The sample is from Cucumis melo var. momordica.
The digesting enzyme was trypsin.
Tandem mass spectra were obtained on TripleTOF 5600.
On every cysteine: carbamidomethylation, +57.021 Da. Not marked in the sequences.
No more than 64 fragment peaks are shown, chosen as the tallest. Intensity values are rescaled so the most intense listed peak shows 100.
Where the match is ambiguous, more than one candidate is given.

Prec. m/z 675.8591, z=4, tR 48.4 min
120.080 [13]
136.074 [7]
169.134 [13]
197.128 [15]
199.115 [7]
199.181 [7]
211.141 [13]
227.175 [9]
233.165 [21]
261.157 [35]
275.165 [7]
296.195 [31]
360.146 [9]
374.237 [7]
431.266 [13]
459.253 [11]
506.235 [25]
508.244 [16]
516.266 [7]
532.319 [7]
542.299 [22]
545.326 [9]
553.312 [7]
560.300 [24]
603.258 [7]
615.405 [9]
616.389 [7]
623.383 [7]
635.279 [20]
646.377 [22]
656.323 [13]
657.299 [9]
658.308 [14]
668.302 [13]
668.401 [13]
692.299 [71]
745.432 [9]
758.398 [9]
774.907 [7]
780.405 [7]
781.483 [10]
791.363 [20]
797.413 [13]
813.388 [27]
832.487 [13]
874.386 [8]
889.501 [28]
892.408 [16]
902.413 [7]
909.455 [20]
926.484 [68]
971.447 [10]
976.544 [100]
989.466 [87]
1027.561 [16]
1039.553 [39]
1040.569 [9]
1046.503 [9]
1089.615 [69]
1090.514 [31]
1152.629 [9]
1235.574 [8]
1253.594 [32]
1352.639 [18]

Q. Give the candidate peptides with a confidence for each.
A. LLIDNVEELLPVVYTPTVGEACQK [99%]

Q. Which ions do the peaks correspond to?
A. y9 at 989.466, y6 at 692.299, b8 at 926.484, b9 at 1039.553, y11 at 1253.594, y10 at 1090.514, PVV internal at 296.195, y4 at 506.235, PVVYT internal at 560.300, y7 at 791.363, b8-NH3 at 909.455, y5 at 635.279, y12 at 1352.639, y8 at 892.408, PV internal at 197.128, y12-NH3++ at 668.302, LP internal at 211.141, PV-CO internal at 169.134, b6 at 668.401, y9-H2O at 971.447, b2 at 227.175, b10 at 1152.629, y11-H2O at 1235.574, imm. Y at 136.074, b7-NH3 at 780.405, a2 at 199.181, y2 at 275.165

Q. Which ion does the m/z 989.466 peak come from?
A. m/z 989.466: y9, the last 9 residues (PTVGEACQK), charge 1+.

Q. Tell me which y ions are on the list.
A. y2, y4, y5, y6, y7, y8, y9, y10, y11 and y12.

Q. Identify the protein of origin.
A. Malic enzyme (E5676_scaffold16G002990, A0A5D3CG29), residues 126 to 149 (other genes whose proteins hold it: 1).